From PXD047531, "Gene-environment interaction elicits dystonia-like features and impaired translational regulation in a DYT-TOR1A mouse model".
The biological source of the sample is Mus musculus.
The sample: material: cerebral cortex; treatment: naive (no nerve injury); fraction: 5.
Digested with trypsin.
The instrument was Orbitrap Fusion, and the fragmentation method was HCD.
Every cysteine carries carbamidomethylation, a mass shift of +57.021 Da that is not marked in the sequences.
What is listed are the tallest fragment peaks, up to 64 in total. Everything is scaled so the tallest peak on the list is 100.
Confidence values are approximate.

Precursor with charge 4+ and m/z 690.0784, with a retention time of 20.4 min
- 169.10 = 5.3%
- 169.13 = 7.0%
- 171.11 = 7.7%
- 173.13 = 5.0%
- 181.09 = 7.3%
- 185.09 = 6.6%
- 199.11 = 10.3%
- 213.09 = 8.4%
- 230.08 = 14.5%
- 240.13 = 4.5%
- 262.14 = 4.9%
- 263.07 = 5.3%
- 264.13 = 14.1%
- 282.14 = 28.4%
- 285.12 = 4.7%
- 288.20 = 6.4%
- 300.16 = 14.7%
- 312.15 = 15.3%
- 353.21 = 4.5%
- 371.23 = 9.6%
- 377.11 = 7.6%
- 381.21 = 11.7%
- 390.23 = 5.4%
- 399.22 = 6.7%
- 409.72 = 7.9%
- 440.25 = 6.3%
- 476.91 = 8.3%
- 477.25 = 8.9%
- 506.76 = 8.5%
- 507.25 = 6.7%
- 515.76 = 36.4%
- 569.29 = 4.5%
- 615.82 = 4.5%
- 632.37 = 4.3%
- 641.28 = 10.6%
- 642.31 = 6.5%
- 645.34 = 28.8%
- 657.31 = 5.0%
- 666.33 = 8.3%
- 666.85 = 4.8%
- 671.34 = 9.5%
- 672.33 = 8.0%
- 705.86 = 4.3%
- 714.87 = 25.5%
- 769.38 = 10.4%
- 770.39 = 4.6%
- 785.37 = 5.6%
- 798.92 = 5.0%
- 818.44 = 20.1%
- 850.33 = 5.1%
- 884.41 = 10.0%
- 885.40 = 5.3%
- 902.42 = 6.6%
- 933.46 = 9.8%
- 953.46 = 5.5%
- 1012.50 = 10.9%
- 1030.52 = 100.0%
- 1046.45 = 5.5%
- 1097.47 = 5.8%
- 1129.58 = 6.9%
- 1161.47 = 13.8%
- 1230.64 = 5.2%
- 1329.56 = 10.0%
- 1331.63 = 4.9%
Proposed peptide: GGDM[Oxidation]SEEKPVDPAPTTVPDGENKKDK (99%)
Modifications: oxidation on M4; Molecular formula: C114H185N31O46S; Mass error: +1.2 ppm; Share of listed intensity explained: 72%; Cleavages seen: 15 of 25; Organism: Mus musculus; Neutral mass: 2756.284 Da
Peak labels: {"169.10": "internal-PA", "171.11": "internal-PT-CO", "185.09": "internal-DP-CO", "199.11": "internal-PT", "213.09": "internal-DP", "230.08": "b3", "262.14": "y2", "263.07": "internal-DM[Oxidation]", "282.14": "internal-PTT-H2O", "300.16": "internal-PTT", "312.15": "internal-PVD", "377.11": "b4", "381.21": "y6(2+)", "390.23": "y3", "399.22": "internal-PTTV", "409.72": "y7(2+)", "440.25": "internal-KPVD", "476.91": "y13(3+)", "477.25": "y13(3+)+i", "506.76": "y9-H2O(2+)", "507.25": "y9-NH3(2+)", "515.76": "y9(2+)", "615.82": "y11(2+)", "632.37": "y5", "641.28": "internal-PDGENK", "705.86": "y13-H2O(2+)", "714.87": "y13(2+)", "798.92": "y15(2+)", "818.44": "y7", "850.33": "b8", "933.46": "y8", "1012.50": "y9-H2O", "1030.52": "y9", "1046.45": "b10", "1097.47": "b11-CH4SO", "1129.58": "y10", "1161.47": "b11", "1230.64": "y11", "1329.56": "b13"}